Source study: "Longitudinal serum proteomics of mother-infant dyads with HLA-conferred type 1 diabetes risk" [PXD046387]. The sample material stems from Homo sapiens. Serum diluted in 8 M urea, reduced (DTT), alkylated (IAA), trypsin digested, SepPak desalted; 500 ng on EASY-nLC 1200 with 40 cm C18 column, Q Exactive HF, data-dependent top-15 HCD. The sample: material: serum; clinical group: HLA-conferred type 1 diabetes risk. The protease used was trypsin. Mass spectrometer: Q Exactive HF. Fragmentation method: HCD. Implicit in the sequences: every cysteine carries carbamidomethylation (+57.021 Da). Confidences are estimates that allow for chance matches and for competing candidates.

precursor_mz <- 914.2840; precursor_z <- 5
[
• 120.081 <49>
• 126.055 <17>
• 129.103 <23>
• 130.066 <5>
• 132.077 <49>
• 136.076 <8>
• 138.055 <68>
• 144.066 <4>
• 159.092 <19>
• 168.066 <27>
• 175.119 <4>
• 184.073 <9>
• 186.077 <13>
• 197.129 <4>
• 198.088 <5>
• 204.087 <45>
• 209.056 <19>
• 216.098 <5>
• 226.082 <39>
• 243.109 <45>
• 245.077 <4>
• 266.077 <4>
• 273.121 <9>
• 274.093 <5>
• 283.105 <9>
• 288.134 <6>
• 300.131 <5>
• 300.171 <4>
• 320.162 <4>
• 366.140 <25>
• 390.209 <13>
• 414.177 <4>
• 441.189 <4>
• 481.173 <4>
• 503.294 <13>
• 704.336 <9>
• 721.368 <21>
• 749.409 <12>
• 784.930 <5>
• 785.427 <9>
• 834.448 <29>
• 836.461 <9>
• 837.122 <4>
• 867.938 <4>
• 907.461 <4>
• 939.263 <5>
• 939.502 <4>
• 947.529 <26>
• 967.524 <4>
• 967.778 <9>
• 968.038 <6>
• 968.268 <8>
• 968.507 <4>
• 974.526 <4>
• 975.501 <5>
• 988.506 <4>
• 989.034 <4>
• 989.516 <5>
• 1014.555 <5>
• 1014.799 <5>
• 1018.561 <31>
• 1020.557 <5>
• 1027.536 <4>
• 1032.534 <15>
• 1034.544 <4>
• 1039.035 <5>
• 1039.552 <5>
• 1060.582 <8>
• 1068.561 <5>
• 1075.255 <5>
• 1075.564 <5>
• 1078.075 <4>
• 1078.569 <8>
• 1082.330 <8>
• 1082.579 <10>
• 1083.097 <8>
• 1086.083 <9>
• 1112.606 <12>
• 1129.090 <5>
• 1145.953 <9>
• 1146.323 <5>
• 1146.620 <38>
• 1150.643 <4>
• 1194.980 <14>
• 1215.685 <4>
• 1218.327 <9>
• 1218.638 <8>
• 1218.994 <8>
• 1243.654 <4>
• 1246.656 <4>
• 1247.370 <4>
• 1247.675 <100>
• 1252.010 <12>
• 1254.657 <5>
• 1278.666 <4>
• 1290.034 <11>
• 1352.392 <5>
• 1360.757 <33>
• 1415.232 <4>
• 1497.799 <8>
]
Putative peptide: NQGNTWLTAFVLKTFAQARAYIFIDEAHITQALIW(diox)LSQR
Estimated confidence: 40%
Precursor neutral mass: 4566.384 Da
Ions assigned: 1247.68: y10+, 120.08: Imm-F, 243.11: b2+, 226.08: b2-NH3+, 1146.62: y9+, 1360.76: y11+, 1018.56: y8+, 834.45: y6+, 947.53: y7+, 721.37: y5+, 159.09: Imm-W, 503.29: y4+, 390.21: y3+, 749.41: y12++, 1252.01: y32+++, 1112.61: y28+++, 785.43: y13++ isotope, 283.11: b3-NH3+, 273.12: int GNT, 1218.33: y31+++, 704.34: y5-NH3+, 136.08: Imm-Y, 288.13: int TW, 198.09: int NT-H2O, 300.13: b3+, 784.93: y13++, 216.10: int NT, 245.08: int DE, 1415.23: y24-NH3++, 414.18: b4+, 175.12: y1+, 300.17: int WL, 320.16: int TAF